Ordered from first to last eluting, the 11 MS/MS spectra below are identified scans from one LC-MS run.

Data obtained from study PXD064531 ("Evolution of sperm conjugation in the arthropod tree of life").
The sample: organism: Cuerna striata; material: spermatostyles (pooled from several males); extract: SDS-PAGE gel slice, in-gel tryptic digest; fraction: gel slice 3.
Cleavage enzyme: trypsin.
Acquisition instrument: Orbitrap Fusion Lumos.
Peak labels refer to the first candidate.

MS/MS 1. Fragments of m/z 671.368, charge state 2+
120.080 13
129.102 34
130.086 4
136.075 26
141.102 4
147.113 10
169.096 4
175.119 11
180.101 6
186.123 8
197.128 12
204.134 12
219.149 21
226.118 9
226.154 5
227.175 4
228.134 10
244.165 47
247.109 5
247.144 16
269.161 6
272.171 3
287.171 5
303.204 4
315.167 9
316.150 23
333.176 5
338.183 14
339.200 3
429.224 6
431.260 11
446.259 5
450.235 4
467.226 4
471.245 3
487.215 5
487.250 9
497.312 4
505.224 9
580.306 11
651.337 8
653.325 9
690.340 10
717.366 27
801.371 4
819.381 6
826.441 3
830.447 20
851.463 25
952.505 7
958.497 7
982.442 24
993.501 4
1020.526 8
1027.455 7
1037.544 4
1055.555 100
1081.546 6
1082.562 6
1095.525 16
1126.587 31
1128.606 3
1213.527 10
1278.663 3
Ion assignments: 175.119 is y1 | 338.183 is y2 | 467.226 is y3 | 580.306 is y4 | 717.366 is y5 | 830.447 is y6 | 958.497 is y7 | 1055.555 is y8 | 1126.587 is y9 | 287.171 is b3 | 471.245 is y7-NH3^2 | 1037.544 is y8-H2O | 269.161 is b3-H2O | 339.200 is int PQL | 136.075 is imm(Y)
Best hit: SKAPQLHLEYR
Estimated probability: 0.99
Cleavages seen: 9 of 10
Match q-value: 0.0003
Precursor neutral mass: 1340.721 Da

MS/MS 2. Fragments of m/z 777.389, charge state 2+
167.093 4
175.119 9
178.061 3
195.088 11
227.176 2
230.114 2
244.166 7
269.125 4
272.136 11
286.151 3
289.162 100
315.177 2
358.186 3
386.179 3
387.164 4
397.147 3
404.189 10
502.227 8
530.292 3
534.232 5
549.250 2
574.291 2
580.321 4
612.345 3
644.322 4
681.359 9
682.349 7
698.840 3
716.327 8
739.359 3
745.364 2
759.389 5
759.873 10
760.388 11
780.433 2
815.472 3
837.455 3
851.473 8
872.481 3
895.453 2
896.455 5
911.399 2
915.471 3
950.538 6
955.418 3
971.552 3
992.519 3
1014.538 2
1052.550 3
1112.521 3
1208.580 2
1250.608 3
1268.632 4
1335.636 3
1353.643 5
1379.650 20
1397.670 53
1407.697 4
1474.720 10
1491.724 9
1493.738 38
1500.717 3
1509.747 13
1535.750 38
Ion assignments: 244.166 is y2 | 530.292 is y5 | 872.481 is y8 | 971.552 is y9 | 195.088 is b2 | 397.147 is b4 | 911.399 is b8 | 167.093 is a2
Best hit: GHSDWVTQIATNPK
Estimated probability: 0.90
Cleavages seen: 7 of 13
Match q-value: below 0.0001
Precursor neutral mass: 1552.763 Da

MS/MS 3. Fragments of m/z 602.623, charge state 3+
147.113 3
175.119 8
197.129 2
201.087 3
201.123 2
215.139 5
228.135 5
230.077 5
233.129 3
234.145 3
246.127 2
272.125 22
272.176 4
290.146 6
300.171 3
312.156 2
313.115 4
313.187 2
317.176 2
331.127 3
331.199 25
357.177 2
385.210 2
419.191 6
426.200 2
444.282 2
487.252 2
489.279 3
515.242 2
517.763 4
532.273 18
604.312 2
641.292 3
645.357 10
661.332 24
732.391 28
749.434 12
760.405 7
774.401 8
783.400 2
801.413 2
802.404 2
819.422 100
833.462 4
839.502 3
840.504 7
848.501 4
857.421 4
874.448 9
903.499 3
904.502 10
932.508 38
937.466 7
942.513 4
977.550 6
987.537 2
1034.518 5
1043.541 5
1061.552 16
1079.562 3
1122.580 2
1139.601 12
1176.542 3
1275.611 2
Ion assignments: 147.113 is y1 | 234.145 is y2 | 331.199 is y3 | 444.282 is y4 | 604.312 is y5 | 661.332 is y6 | 760.405 is y7 | 874.448 is y8 | 987.537 is y9 | 230.077 is b2 | 331.127 is b3 | 313.187 is y3-H2O | 857.421 is y8-NH3 | 313.115 is b3-H2O | 426.200 is b4-H2O | 641.292 is b7-H2O | 228.135 is int LGG
Best hit: NDTLGGTC[+57.0215]LNVGC[+57.0215]IPSK
Estimated probability: 0.99
Cleavages seen: 11 of 16
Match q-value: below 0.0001
Precursor neutral mass: 1804.847 Da
Probably co-isolated: AAEISSILEDR/2 at m/z 602.31, with 175.119 is y1 | 272.125 is b3 | 290.146 is y2 | 385.210 is b4 | 419.191 is y3 | 532.273 is y4 | 645.357 is y5 | 732.391 is y6 | 819.422 is y7 | 932.508 is y8 | 1061.552 is y9

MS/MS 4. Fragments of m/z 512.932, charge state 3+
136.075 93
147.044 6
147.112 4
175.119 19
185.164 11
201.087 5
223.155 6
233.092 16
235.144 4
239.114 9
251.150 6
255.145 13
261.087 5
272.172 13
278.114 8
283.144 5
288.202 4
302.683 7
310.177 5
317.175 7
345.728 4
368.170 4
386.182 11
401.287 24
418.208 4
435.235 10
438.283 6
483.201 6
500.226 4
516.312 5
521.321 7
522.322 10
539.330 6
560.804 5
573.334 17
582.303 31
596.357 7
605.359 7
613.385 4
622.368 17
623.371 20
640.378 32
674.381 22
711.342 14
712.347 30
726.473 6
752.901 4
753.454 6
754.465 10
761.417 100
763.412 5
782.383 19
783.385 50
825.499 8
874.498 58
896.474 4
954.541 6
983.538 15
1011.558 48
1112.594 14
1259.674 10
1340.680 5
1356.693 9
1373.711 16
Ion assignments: 175.119 is y1 | 288.202 is y2 | 401.287 is y3 | 516.312 is y4 | 573.334 is y5 | 674.381 is y6 | 761.417 is y7 | 874.498 is y8 | 1011.558 is y9 | 1112.594 is y10 | 1259.674 is y11 | 1373.711 is y12 | 278.114 is b2 | 1356.693 is y12-NH3 | 261.087 is b2-NH3 | 223.155 is int HI-CO | 239.114 is int TH | 251.150 is int HI | 368.170 is int FTH-H2O | 386.182 is int FTH | 500.226 is int NFTH | 136.075 is imm(Y)
Best hit: YNFTHISTGDLLR
Estimated probability: 0.99
Cleavages seen: 12 of 12
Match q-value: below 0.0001
Precursor neutral mass: 1535.774 Da

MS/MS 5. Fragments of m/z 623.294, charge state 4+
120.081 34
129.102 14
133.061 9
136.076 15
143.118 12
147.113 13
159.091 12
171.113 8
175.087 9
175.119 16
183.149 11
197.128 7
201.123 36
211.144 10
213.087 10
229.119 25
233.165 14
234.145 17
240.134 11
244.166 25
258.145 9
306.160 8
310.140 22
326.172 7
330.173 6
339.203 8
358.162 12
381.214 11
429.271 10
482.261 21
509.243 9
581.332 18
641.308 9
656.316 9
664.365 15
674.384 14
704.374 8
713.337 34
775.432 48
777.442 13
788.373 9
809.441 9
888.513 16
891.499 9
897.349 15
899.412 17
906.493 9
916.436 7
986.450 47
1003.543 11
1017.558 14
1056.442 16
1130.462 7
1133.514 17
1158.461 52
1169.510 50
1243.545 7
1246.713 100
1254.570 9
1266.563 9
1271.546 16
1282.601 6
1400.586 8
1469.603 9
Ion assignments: 147.113 is y1 | 234.145 is y2 | 381.214 is y3 | 482.261 is y4 | 581.332 is y5 | 809.441 is y7 | 906.493 is y8 | 1003.543 is y9 | 897.349 is b6 | 1158.461 is b8 | 1271.546 is b9 | 1400.586 is b10 | 129.102 is y1-H2O | 1469.603 is b11-H2O | 306.160 is a2 | 1130.462 is a8 | 1243.545 is a9 | 310.140 is int PPD | 326.172 is int PDI | 120.081 is imm(F) | 159.091 is imm(W)
Best hit: FWC[+57.0215]HEHFNLESPPDIVTFSK
Estimated probability: 0.99
Cleavages seen: 12 of 19
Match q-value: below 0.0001
Precursor neutral mass: 2489.147 Da

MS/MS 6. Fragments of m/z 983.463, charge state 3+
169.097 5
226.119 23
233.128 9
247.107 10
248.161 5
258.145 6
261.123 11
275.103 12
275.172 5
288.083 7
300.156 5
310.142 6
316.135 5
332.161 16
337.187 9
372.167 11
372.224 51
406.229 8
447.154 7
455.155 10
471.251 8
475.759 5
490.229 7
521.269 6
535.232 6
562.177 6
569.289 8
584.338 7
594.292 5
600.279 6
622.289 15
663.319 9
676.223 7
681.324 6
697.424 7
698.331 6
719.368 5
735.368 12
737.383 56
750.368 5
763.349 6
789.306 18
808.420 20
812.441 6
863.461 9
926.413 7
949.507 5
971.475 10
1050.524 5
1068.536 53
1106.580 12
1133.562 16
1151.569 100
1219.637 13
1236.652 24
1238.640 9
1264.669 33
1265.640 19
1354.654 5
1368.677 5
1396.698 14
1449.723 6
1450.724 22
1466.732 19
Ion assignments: 275.172 is y2 | 372.224 is y3 | 1106.580 is y9 | 275.103 is b2 | 447.154 is b4 | 562.177 is b5 | 676.223 is b6 | 789.306 is b7 | 258.145 is y2-NH3 | 247.107 is a2
Best hit: [-17.0265]-QYGDDNIEVYHAYYKPTEFFIPQK
Estimated probability: 0.90
Cleavages seen: 8 of 23
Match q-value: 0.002
Precursor neutral mass: 2947.367 Da

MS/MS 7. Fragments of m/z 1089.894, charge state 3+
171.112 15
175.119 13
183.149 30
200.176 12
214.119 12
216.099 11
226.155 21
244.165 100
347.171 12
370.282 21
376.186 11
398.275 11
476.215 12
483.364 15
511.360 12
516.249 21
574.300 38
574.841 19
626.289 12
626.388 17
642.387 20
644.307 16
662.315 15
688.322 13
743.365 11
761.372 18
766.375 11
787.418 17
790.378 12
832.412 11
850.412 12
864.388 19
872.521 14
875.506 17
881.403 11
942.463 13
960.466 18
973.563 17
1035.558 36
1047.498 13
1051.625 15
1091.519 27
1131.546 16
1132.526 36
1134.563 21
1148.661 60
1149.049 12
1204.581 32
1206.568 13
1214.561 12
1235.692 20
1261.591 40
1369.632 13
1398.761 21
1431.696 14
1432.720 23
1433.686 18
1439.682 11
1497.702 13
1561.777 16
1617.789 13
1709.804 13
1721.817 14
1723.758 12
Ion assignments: 244.165 is y2 | 574.300 is y5 | 787.418 is y7 | 1204.581 is y11 | 1261.591 is y12 | 1431.696 is y14 | 1617.789 is y15 | 398.275 is b4 | 511.360 is b5 | 626.388 is b6 | 872.521 is b8 | 973.563 is b9 | 226.155 is y2-H2O | 1047.498 is y20-NH3^2 | 1561.777 is y30-NH3^2 | 200.176 is a2 | 370.282 is a4 | 483.364 is a5 | 216.099 is int GGT | 376.186 is int LDF
Best hit: KVAVLDFVTPSPHGTTWGLGGTC[+57.0215]VNVGC[+57.0215]IPK
Estimated probability: 0.90
Cleavages seen: 12 of 30
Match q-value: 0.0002
Precursor neutral mass: 3266.660 Da

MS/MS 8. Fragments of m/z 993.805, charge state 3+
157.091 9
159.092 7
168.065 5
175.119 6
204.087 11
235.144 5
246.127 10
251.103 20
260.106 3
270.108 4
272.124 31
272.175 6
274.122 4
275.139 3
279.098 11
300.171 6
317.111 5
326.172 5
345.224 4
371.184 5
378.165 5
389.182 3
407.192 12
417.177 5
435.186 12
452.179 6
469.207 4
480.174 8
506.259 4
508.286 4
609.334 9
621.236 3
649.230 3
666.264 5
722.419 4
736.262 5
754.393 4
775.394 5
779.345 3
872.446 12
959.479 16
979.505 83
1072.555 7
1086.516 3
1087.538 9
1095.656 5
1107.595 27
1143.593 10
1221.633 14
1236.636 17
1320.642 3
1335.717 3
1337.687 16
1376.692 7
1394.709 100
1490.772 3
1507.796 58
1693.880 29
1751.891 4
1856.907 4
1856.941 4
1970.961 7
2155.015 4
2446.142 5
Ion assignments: 175.119 is y1 | 345.224 is y3 | 508.286 is y4 | 609.334 is y5 | 722.419 is y6 | 979.505 is y8 | 1107.595 is y9 | 1236.636 is y10 | 1337.687 is y11 | 1394.709 is y12 | 1507.796 is y13 | 754.393 is y13^2 | 1693.880 is y14 | 1856.941 is y15 | 1970.961 is y16 | 2446.142 is y20 | 272.124 is b3 | 435.186 is b4 | 1376.692 is y12-H2O | 1490.772 is y13-NH3 | 2155.015 is y18-H2O | 417.177 is b4-H2O | 407.192 is a4 | 246.127 is int C[+57.0215]I-CO | 251.103 is int DY-CO | 260.106 is int VC[+57.0215] | 272.175 is int WL-CO | 274.122 is int C[+57.0215]I | 279.098 is int DY | 300.171 is int WL | 317.111 is int SDN | 378.165 is int VDY | 480.174 is int SDNY | 159.092 is imm(W)
Best hit: GVDYVC[+57.0215]ISDNYWLGTEKPC[+57.0215]ITYGLR
Estimated probability: 0.99
Cleavages seen: 17 of 24
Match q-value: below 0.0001
Precursor neutral mass: 2978.393 Da

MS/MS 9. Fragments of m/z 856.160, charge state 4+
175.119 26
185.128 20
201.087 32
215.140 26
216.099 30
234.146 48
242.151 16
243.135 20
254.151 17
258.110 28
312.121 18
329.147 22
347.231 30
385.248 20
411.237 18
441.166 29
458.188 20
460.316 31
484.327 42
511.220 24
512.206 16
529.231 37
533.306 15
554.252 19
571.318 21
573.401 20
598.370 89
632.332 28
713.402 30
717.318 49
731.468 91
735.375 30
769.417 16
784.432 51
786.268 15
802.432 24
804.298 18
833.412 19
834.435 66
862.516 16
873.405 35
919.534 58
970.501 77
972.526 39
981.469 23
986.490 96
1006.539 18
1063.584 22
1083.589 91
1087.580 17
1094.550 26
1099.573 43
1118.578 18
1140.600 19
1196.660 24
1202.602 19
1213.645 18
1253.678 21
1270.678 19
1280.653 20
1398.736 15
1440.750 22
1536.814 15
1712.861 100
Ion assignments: 234.146 is y2 | 347.231 is y3 | 460.316 is y4 | 573.401 is y5 | 731.468 is y7 | 862.516 is y8 | 919.534 is y9 | 1063.584 is y11 | 258.110 is b2 | 329.147 is b3 | 458.188 is b4 | 529.231 is b5 | 804.298 is b7 | 312.121 is b3-NH3 | 441.166 is b4-NH3 | 511.220 is b5-H2O | 512.206 is b5-NH3 | 786.268 is b7-H2O | 216.099 is int GGT | 385.248 is int GTLL
Best hit: QEAEAC[+57.0215]DC[+57.0215]LQGFQLVHSLGGGTGSGMGTLLISK
Estimated probability: 0.90
Cleavages seen: 13 of 32
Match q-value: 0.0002
Precursor neutral mass: 3420.611 Da

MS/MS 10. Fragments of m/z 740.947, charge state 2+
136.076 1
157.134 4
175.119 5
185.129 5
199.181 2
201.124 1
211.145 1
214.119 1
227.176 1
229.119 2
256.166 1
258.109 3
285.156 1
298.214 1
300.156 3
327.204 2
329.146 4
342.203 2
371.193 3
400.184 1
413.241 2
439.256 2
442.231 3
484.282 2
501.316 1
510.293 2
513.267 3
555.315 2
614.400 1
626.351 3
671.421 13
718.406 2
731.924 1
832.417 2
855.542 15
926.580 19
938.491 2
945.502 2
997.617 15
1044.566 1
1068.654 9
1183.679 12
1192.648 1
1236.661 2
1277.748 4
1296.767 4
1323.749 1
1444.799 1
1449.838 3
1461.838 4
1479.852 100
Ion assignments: 175.119 is y1 | 501.316 is y4 | 614.400 is y5 | 671.421 is y6 | 855.542 is y8 | 926.580 is y9 | 997.617 is y10 | 1068.654 is y11 | 1183.679 is y12 | 1296.767 is y13 | 185.129 is b2 | 298.214 is b3 | 413.241 is b4 | 484.282 is b5 | 555.315 is b6 | 626.351 is b7 | 157.134 is a2 | 199.181 is int LL-CO | 201.124 is int LD-CO | 214.119 is int NV | 227.176 is int LL | 229.119 is int LD | 256.166 is int AAI | 258.109 is int DAA | 285.156 is int GLN | 300.156 is int LDA | 327.204 is int LNV | 329.146 is int DAAA | 342.203 is int LLD | 371.193 is int LDAA
Best hit: ALLDAAAIAGLNVLR
Estimated probability: 0.99
Cleavages seen: 10 of 14
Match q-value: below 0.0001
Precursor neutral mass: 1479.879 Da

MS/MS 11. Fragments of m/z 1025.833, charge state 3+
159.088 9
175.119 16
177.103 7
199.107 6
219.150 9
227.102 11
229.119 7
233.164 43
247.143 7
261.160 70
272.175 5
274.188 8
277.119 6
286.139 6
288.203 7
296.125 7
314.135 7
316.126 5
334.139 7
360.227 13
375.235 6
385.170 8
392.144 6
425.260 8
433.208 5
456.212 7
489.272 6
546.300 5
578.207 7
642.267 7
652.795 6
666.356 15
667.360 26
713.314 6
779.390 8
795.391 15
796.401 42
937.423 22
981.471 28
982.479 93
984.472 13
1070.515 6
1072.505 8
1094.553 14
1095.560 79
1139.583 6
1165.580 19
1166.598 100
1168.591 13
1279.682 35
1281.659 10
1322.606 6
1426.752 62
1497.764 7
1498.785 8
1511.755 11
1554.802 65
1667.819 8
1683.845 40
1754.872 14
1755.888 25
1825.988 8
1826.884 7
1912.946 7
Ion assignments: 175.119 is y1 | 288.203 is y2 | 425.260 is y3 | 667.360 is y5 | 796.401 is y6 | 982.479 is y7 | 1095.560 is y8 | 1166.598 is y9 | 1279.682 is y10 | 1426.752 is y11 | 1497.764 is y12 | 1554.802 is y13 | 1683.845 is y14 | 1754.872 is y15 | 1912.946 is y17 | 261.160 is b2 | 360.227 is b3 | 489.272 is b4 | 937.423 is b8 | 233.164 is a2 | 199.107 is int PE-CO | 219.150 is int FV-CO | 227.102 is int PE | 229.119 is int VE | 247.143 is int FV | 277.119 is int FE | 286.139 is int VEG | 296.125 is int PES-H2O | 314.135 is int PES | 316.126 is int WE | 334.139 is int EGF | 385.170 is int PESA | 392.144 is int FED | 433.208 is int FVEG | 159.088 is imm(W) | 1755.888 is y15 iso1
Best hit: IFVEGFEDPESAAEGAFLALWENQHLR
Estimated probability: 0.99
Cleavages seen: 19 of 26
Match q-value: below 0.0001
Precursor neutral mass: 3074.477 Da